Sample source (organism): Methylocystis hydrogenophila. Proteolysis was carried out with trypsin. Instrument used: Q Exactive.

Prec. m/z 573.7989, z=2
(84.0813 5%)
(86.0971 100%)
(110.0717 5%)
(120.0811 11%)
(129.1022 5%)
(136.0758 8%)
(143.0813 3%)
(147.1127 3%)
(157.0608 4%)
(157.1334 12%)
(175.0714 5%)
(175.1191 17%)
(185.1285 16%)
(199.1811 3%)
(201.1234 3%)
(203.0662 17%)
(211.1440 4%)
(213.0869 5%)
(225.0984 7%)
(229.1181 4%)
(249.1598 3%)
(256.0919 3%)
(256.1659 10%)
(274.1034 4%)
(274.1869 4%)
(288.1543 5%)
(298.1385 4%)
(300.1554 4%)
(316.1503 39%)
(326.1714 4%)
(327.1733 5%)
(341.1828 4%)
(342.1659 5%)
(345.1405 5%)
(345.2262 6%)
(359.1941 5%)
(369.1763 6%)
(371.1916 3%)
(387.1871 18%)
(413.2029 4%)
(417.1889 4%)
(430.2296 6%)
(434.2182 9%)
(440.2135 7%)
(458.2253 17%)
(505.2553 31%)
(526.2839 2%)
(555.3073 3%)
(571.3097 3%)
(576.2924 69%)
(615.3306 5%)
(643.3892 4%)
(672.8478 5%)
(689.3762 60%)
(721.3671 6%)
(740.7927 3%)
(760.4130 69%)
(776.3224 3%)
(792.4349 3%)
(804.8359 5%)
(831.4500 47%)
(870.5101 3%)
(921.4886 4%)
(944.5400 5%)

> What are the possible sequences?
SDLAALAAC(cam)VR
Confidence: 99%

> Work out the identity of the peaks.
  86.0971 imm(L/I)
  576.2924 y5
  760.4130 y7
  689.3762 y6
  831.4500 y8
  316.1503 b3
  505.2553 y4
  387.1871 b4
  203.0662 b2
  175.1191 y1
  458.2253 b5
  185.1285 int. LA
  157.1334 int. LA-28
  256.1659 int. LAA
  434.2182 y3
  440.2135 b5-18
  369.1763 b4-18
  430.2296 a5
  944.5400 y9
  175.0714 a2
  359.1941 a4
  288.1543 a3
  300.1554 int. DLA
  417.1889 y3-17
  229.1181 int. DL
  274.1869 y2
  298.1385 b3-18
  201.1234 int. DL-28
  143.0813 int. AA
  371.1916 int. DLAA
  571.3097 b6

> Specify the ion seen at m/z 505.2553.
The peak at m/z 505.2553 is assigned to y4, which represents the last 4 residues (ACVR), charge 1+.

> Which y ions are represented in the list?
y1, y2, y3, y4, y5, y6, y7, y8 and y9.

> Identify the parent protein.
Alpha/beta hydrolase (F7D13_12550, A0ABX6EJB1, Methylocystis rosea), residues 172 to 182; number of other genes with the same peptide: 1.